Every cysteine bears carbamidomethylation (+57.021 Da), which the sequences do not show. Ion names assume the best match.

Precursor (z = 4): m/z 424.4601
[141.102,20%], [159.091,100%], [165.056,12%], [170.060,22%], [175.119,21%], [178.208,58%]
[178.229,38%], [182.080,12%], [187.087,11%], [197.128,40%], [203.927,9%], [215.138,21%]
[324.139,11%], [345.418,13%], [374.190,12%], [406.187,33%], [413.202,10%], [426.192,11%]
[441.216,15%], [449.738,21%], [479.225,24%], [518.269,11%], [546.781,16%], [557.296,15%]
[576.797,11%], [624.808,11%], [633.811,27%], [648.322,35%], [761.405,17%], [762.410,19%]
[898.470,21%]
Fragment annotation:
175.119,y1
406.187,y3
648.322,y4
761.405,y5
898.470,y6
449.738,y6++
518.269,y7++
546.781,y8++
633.811,y10++
624.808,y10-H2O++
215.138,a2
159.091,Imm-W
Proposed peptides:
1) ELWSSGHHLK(gg)ACR: firm
Molecular formula: C72H111N25O21S; Calculated mass: 1693.8107 Da; Mass error: +0.3 ppm; Protein: WD repeat-containing protein 55 (WDR55, Q9H6Y2); Measured neutral mass: 1693.811 Da; Order not fixed by the main ion series: E1-W3, A11-C12

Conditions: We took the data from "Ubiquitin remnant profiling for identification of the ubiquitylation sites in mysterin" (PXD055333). Derived from Homo sapiens. Recorded for this sample: strain: HEK293T; material: cells; genotype: mysterin RING finger mutant (H4014N) overexpression; extract: K-ε-GG ubiquitin remnant peptide enrichment. Protease used: trypsin. Run on Orbitrap Fusion Lumos, fragmented with HCD.